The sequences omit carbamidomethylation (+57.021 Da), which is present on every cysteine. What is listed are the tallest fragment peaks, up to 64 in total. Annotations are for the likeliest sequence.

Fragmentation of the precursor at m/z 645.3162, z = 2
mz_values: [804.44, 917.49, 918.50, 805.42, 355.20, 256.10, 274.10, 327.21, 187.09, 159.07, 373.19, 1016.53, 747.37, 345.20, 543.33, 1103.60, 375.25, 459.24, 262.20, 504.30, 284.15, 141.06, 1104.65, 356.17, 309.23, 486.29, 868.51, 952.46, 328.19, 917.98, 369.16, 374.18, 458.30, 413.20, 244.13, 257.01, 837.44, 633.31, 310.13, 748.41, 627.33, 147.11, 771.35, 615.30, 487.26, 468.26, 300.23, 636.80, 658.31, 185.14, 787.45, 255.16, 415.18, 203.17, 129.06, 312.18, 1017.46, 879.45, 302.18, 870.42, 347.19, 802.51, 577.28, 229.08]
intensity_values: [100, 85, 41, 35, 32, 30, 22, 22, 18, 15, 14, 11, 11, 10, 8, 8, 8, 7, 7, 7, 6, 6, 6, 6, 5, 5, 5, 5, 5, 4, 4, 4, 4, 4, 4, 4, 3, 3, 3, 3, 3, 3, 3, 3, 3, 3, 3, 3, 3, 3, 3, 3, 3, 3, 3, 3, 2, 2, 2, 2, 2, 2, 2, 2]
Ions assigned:
y1 147.11
a2 159.07
b2 187.09
y2-18 244.13
b3-18 256.10
y2 262.20
b3 274.10
a4 345.20
b4-18 355.20
b4 373.19
y3 375.25
a5 458.30
y8^2 459.24
b5-18 468.26
y4 504.30
b6 543.33
y5-18 615.30
y5 633.31
y6 747.37
y6+i 748.41
y7-17 787.45
y7 804.44
y7+i 805.42
y8 917.49
y9 1016.53
y9+i 1017.46
y10 1103.60
y10+i 1104.65
Candidate: ADSVIGNEELDK
ID confidence: very high, 99%
Could also be: n/a
Mods: none | Mass error: +2.5 ppm | Stretches of unproven order: A1-D2

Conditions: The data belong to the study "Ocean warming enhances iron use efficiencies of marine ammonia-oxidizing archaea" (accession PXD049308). The origin of the sample is Nitrosopumilus maritimus SCM1. The sample: strain: SCM1; material: whole cells; medium: trace metal clean medium with 1 mM ammonia. Digestion of the proteins employed trypsin. Spectrometer: Orbitrap Fusion. Fragment masses are of low resolution, good to about 0.5 m/z.